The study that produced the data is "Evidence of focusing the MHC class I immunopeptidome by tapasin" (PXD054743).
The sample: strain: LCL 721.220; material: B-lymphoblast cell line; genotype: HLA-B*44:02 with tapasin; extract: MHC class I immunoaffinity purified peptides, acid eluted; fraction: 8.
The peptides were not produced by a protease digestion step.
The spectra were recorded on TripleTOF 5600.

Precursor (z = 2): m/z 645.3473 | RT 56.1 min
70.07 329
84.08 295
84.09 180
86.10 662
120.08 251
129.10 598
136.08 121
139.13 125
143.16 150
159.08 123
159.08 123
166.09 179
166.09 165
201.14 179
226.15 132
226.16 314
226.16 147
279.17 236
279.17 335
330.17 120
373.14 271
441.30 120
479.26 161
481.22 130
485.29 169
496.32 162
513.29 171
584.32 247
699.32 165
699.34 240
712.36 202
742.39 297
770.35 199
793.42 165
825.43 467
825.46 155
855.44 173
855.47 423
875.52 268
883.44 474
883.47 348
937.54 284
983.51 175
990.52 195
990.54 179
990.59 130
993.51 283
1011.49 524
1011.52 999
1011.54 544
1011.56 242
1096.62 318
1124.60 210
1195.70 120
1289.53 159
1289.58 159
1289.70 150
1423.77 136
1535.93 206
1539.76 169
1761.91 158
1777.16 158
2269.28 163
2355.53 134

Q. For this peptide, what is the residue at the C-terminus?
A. Phenylalanine, symbol F.

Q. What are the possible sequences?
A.
1) GELDQRALQLF 99%

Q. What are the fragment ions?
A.
- y1, 166.09
- y2, 279.17
- y7, 875.52
- y8, 990.54
- b6, 699.34
- b8, 883.47
- b9, 1011.52
- b10, 1124.60
- b9-H2O, 993.51
- a2, 159.08
- a8, 855.47
- a10, 1096.62
- imm L/I, 86.10
- imm F, 120.08

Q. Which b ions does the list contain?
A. b6, b8, b9 and b10.

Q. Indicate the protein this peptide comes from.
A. Midasin (MDN1, Q9NU22), residues 3514 to 3524.